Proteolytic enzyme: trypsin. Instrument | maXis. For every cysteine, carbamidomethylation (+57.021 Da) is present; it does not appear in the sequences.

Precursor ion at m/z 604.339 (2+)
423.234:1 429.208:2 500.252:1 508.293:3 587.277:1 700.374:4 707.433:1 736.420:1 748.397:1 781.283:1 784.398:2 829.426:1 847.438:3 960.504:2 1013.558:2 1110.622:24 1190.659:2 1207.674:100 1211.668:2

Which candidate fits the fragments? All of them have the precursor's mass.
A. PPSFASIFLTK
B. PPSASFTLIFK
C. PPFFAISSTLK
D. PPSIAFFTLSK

Option: A; peptide: PPSFASIFLTK. Matched fragment ions of the b and y series: 8 for A, 3 for B, 3 for C and 2 for D.

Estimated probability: 0.99
Assignments:
m/z 429.208: b4
m/z 500.252: b5
m/z 587.277: b6
m/z 700.374: b7
m/z 829.426: b8-H2O
m/z 847.438: b8
m/z 960.504: b9
m/z 1013.558: y9
m/z 1110.622: y10
m/z 1207.674: parent